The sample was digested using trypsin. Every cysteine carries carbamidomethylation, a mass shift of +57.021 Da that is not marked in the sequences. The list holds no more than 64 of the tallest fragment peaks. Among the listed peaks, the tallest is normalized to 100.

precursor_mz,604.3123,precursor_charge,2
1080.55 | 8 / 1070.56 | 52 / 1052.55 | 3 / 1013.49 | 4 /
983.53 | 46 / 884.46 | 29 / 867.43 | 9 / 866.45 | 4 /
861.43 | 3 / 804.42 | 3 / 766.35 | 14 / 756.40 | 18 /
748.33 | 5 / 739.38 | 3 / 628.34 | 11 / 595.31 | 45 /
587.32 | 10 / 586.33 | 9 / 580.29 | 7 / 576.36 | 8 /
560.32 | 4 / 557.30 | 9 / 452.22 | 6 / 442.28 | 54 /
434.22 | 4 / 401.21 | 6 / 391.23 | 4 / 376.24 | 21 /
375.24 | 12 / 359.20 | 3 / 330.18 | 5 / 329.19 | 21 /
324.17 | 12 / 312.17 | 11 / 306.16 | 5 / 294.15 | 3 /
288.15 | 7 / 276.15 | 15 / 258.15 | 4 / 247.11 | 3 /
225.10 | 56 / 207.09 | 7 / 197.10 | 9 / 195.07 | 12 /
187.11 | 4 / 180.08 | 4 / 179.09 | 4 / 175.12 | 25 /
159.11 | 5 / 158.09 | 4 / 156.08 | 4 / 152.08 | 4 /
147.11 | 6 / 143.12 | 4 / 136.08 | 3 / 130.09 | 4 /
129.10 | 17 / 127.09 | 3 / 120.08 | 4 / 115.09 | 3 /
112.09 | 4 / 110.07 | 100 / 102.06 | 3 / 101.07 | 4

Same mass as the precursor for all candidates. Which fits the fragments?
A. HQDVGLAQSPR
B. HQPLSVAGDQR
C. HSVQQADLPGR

Answer: C

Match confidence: confident
Explained peaks: 101.07: immonium Q; 110.07: immonium H; 112.09: immonium R-NH3; 158.09: y_1-NH3; 159.11: internal-SV-CO; 175.12: y_1; 187.11: internal-SV; 197.10: a_2; 207.09: b_2-H2O; 225.10: b_2; 306.16: b_3-H2O; 312.17: y_3-NH3; 324.17: b_3; 329.19: y_3; 442.28: y_4; 452.22: b_4; 557.30: y_5; 595.31: precursor-H2O++; 628.34: y_6; 739.38: y_7-NH3; 748.33: b_7-H2O; 756.40: y_7; 766.35: b_7; 866.45: y_8-H2O; 867.43: y_8-NH3; 884.46: y_8; 983.53: y_9; 1052.55: y_10-H2O; 1070.56: y_10